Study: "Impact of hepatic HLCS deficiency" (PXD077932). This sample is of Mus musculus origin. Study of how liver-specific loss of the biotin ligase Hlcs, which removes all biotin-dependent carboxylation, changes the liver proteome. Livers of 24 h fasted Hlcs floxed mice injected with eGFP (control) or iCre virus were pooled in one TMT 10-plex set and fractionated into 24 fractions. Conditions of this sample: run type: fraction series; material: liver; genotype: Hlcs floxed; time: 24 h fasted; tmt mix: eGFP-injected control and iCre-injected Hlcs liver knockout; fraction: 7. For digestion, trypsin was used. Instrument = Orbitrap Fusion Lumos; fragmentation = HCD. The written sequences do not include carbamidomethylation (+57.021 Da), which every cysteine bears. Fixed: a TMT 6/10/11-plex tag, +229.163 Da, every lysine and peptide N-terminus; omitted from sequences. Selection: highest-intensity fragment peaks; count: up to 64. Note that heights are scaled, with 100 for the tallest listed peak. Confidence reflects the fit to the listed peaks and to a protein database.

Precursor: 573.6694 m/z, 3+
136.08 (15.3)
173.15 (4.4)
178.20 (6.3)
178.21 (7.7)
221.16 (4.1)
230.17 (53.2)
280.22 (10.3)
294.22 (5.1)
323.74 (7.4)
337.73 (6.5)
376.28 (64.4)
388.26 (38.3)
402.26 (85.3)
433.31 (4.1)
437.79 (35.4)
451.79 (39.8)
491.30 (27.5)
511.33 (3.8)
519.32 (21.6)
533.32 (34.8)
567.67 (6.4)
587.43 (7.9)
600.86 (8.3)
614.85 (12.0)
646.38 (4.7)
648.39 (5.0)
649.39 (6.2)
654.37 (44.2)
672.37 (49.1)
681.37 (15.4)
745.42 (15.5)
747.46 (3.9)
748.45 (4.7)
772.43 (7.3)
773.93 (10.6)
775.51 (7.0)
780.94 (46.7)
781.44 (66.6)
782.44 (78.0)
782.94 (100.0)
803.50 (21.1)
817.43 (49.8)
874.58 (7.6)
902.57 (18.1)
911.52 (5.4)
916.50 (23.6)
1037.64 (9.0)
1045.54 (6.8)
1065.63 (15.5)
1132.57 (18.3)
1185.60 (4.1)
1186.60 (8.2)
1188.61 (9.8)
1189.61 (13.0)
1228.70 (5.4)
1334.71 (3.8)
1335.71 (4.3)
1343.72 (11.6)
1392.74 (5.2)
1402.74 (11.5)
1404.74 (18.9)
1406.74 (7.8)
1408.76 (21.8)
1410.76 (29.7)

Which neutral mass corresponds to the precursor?
(m/z − 1.00728) × 3 = 1717.986 Da.

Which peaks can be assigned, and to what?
{"y1": 376.28, "y2": 491.30, "y3": 654.37, "y4": 817.43, "y5": 916.50, "y6": 1045.54, "y7": 1132.57, "b1": 587.43, "b1++": 294.22, "b2++": 337.73, "b3": 803.50, "b3++": 402.26, "b4": 902.57, "b4++": 451.79, "b5": 1065.63, "b5++": 533.32, "b6": 1228.70, "b6++": 614.85, "b7": 1343.72, "b7++": 672.37, "a3": 775.51, "a4": 874.58, "a5": 1037.64, "p-H2O+++": 567.67, "imm Y": 136.08, "tag ion": 230.17}

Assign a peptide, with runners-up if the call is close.
KSEVYYDK, secure

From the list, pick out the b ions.
b1, b2, b3, b4, b5, b6 and b7.

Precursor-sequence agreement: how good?
A theoretical m/z of 573.6693 puts the error at +0.3 ppm.

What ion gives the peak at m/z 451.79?
Peak m/z 451.79 -> b4++: the first 4 residues (KSEV), charge 2+.

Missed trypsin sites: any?
1 missed: after K1.